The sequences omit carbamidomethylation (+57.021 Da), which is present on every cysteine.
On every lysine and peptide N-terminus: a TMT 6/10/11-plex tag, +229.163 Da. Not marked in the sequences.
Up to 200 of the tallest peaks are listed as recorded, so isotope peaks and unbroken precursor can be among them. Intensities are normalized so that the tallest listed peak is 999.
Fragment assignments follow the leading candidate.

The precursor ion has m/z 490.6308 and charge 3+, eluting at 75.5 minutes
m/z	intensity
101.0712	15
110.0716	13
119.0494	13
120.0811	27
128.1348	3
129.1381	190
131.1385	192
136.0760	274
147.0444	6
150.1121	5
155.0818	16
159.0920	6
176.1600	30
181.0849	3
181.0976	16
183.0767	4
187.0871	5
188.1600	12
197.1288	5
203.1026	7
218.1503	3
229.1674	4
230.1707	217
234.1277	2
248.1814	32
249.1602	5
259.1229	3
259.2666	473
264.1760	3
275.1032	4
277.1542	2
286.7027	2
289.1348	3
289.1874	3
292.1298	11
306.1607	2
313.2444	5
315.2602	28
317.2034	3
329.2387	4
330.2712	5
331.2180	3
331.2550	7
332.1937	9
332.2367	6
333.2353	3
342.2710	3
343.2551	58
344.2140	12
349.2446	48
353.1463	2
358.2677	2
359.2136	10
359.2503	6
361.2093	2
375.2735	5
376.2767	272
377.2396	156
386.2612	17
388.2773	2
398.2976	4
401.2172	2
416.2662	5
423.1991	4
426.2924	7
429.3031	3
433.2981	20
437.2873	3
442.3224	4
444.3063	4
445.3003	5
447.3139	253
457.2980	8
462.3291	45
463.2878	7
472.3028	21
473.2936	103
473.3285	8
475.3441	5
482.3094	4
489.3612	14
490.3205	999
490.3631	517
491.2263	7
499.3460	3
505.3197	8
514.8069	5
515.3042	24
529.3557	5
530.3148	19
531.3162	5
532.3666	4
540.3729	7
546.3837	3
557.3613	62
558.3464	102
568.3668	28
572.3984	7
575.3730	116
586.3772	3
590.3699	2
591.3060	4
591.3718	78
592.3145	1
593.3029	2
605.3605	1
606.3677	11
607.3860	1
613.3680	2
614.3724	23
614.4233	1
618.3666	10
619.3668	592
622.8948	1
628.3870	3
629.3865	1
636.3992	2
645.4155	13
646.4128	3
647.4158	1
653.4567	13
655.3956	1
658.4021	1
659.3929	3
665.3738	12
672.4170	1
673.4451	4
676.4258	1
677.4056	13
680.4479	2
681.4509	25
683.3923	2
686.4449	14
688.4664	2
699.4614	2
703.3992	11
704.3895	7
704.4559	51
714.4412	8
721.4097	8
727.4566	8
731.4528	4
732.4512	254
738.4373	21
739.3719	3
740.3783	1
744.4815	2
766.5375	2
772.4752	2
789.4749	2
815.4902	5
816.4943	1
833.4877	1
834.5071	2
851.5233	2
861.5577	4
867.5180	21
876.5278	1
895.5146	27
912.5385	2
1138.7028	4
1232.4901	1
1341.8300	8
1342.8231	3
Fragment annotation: y1 +K 376.2767 | y2 +A 447.3139 | y3 +Q 575.3730 | y4 +Y 738.4373 | y5 +L 851.5233 | b1 +F 377.2396 | b3 +LE 619.3668 | b4 +L 732.4512 | b5 +Y 895.5146 | y1-H2O 358.2677 | y1-NH3 359.2503 | y2-H2O 429.3031 | y3-H2O 557.3613 | y3-NH3 558.3464 | y4-NH3 721.4097 | y4-NH3 2+ 361.2093 | b4-H2O 714.4412 | a1 349.2446 | a2 462.3291 | a3 591.3718 | a4 704.4559 | a5 867.5180 | internal LY-CO 249.1602 | internal LY 277.1542 | internal YQ 292.1298 | imm. Q 101.0712 | imm. F 120.0811 | imm. Y 136.0760 | tag ion 230.1707 | reporter ion 128.1348 | reporter ion 129.1381 | reporter ion 131.1385
Putative IDs: {"FLELYQAK": "almost certain"}
Chemical formula: C65[13C]8H114N12[15N]2O17
Error: +0.7 ppm
Share of listed intensity explained: 51%
Cleavages seen: 6 of 7
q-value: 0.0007
Organism: Bacillus subtilis

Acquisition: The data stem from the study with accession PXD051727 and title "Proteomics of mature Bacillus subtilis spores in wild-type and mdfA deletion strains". Sample species: Bacillus subtilis PY79. The sample: strain: PY79; material: mature spores; extract: high pH reversed-phase peptide fraction; fraction: 6. Proteins were cut into peptides with trypsin. Mass spectrometer used: Orbitrap Fusion.